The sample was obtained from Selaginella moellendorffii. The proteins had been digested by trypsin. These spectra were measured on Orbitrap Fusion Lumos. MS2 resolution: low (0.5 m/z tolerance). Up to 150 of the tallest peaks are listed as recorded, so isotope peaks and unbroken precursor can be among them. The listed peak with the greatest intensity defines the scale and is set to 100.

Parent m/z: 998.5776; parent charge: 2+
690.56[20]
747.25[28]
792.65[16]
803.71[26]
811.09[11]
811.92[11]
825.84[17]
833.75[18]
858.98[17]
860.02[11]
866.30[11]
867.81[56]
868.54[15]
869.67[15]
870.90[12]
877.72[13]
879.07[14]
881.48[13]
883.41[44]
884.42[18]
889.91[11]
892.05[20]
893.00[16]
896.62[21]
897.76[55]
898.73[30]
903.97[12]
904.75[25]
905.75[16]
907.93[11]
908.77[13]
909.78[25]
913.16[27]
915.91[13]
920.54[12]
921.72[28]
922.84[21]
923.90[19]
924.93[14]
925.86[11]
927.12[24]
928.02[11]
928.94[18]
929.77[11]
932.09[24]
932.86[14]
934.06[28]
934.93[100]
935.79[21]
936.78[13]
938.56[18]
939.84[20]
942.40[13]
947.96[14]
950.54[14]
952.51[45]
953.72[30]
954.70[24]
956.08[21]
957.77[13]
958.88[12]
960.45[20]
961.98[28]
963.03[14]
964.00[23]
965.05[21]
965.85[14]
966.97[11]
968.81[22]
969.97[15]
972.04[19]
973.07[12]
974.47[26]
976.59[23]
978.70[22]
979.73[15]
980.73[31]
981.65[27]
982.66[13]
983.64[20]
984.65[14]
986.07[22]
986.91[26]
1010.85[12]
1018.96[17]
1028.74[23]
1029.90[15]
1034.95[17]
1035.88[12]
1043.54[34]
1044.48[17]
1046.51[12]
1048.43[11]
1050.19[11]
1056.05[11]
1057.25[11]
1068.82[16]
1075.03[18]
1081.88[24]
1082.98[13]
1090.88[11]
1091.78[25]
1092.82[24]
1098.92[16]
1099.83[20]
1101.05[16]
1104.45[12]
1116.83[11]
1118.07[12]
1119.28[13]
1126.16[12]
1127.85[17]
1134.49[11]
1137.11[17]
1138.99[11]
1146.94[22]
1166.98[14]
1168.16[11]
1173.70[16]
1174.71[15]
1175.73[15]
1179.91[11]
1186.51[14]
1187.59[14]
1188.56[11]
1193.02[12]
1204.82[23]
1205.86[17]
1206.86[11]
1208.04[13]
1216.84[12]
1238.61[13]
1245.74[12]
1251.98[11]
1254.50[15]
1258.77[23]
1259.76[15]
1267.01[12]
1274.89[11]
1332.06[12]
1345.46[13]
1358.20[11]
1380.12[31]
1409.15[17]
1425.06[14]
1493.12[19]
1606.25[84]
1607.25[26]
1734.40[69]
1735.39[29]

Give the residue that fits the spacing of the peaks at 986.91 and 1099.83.
The gap equals 112.92 and corresponds to leucine or isoleucine (L/I), which has a residue mass of 113.08.

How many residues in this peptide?
A total of 19 residues.

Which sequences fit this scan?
{"SGSDLKPLVLAGQILIQPF": "98%"}

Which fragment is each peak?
{"915.91": "y8", "986.91": "y9", "1099.83": "y10", "1409.15": "y13", "883.41": "y16^2+", "1010.85": "b10", "1081.88": "b11", "1138.99": "b12", "1267.01": "b13", "1380.12": "b14", "1493.12": "b15", "1606.25": "b16", "1734.40": "b17", "867.81": "b17^2+", "897.76": "b9 or y8-18", "1082.98": "b11 13C", "1607.25": "b16 13C", "1735.39": "b17 13C"}

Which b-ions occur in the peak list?
b10, b11, b12, b13, b14, b15, b16 and b17.

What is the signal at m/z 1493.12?
m/z 1493.12 is labelled b15, which refers to the first 15 residues (SGSDLKPLVLAGQIL), charge 1+.